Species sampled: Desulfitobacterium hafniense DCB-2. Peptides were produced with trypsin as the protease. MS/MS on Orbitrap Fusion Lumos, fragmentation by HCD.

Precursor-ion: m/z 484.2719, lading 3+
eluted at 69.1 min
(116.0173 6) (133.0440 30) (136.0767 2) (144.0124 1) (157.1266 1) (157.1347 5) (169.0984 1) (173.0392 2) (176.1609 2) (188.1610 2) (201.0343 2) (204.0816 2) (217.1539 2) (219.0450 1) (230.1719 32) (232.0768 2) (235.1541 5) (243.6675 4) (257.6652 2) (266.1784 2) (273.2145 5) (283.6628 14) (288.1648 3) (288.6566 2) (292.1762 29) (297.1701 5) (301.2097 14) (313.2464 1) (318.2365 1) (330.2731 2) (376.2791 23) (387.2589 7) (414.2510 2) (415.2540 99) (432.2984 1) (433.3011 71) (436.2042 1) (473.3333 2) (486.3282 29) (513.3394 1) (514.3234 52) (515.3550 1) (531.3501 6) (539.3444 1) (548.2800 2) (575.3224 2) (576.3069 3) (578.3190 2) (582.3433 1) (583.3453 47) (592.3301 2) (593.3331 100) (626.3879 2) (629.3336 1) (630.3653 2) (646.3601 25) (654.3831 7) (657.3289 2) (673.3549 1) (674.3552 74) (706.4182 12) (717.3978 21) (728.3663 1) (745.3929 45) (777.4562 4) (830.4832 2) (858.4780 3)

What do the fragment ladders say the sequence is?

Precursor m/z 484.2719 at 3+ works out to 1449.794 Da neutral mass.

Here is the y series, read from the C-terminus and starting from water plus a proton (19.018):
y1 376.2791: +357.2613 = K(+229.16)
y2 433.3011: +57.0220 = G
y3 593.3331: +160.0320 = C(+57.02)
y4 706.4182: +113.0851 = L/I
y5 777.4562: +71.0380 = A
The last y ion falls 673.34 short of MH+, which corresponds to a gap that this step does not resolve

b-ion ladder, read starting at the N-terminus, from a single proton (1.007):
b1 301.2097: +300.2024 = A with the terminal +229.16
b2 415.2540: +114.0443 = N
b3 514.3234: +99.0694 = V
b4 674.3552: +160.0318 = C(+57.02)
b5 745.3929: +71.0377 = A
b6 858.4780: +113.0851 = L/I
(MH+ - H2O) less the final b ion: 574.31 = a gap that this step does not resolve

The peptide comes out as [TMT6plex]-ANVC[Carbamidomethyl]AIC[Carbamidomethyl]GK[TMT6plex], calculated mass 1449.784 Da. The steps do not tell L from I, so the letters chosen there are not shown by the ladders.

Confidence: 0.99
Annotation: 133.0440 = C(cam) immonium, 204.0816 = int(C[Carbamidomethyl]A-CO), 217.1539 = y2++, 230.1719 = tag ion, 232.0768 = int(C[Carbamidomethyl]A), 273.2145 = a1+, 288.6566 = y3-NH3++, 297.1701 = y3++, 301.2097 = b1+, 376.2791 = y1+, 387.2589 = a2+, 415.2540 = b2+, 433.3011 = y2+, 486.3282 = a3+, 514.3234 = b3+, 575.3224 = y3-H2O+, 576.3069 = y3-NH3+, 593.3331 = y3+, 646.3601 = a4+, 657.3289 = b4-NH3+, 674.3552 = b4+, 706.4182 = y4+, 717.3978 = a5+, 728.3663 = b5-NH3+, 745.3929 = b5+, 777.4562 = y5+, 830.4832 = a6+, 858.4780 = b6+